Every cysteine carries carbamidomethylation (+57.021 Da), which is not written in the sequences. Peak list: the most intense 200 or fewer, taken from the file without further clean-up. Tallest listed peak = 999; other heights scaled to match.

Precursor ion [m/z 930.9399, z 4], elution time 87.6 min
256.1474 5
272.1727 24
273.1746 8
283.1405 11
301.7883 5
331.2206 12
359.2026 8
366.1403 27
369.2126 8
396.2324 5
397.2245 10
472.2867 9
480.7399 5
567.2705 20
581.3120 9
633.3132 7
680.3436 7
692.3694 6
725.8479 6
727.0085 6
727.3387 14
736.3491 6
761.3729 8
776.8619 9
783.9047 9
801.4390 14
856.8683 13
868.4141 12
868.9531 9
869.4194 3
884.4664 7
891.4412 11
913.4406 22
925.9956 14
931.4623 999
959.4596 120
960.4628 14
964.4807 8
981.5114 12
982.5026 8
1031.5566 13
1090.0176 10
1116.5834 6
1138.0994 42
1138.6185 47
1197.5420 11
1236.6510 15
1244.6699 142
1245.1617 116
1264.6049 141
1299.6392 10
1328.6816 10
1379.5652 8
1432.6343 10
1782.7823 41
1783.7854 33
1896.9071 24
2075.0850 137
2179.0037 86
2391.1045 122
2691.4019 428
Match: TIFYATGNLYSVPDPWLACTADPAHPTCELPSR, 0.90
PTMs: only the fixed ones | Elemental formula: C167H246N42O51S2 | Monoisotopic mass: 3719.7389 Da | Share of listed intensity explained: 23% | Source protein: Uncharacterized protein (SMACR_09311, A0A8S8ZN81) | Taxon: Sordaria macrospora | Observed mass: 3719.730 Da
Annotation:
| m/z | ion |
|---|---|
| 359.2026 | y3+ |
| 472.2867 | y4+ |
| 761.3729 | y6+ |
| 959.4596 | y8+ |
| 1264.6049 | y11+ |
| 725.8479 | y13++ |
| 1782.7823 | y16+ |
| 2179.0037 | y19+ |
| 1090.0176 | y19++ |
| 727.0085 | y19+++ |
| 2391.1045 | y21+ |
| 868.4141 | b8+ |
| 981.5114 | b9+ |
| 1432.6343 | y13-H2O+ |
| 964.4807 | b9-NH3+ |
| 397.2245 | PWL internal |
| 680.3436 | PDPWLA internal |
| 727.3387 | y19+++ isotope |
| 869.4194 | b8+ isotope |
| 960.4628 | y8+ isotope |
| 1783.7854 | y16+ isotope |

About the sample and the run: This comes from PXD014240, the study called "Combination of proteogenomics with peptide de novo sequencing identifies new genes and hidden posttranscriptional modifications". The sample originates from Sordaria macrospora. Sample details: strain: R19027 (wild type); genotype: wild type; genome: PRJNA391581; material: mycelium; time: 7 days; medium: BMM liquid medium; method: trypsin digestion, pH 8. Protein cleavage by trypsin.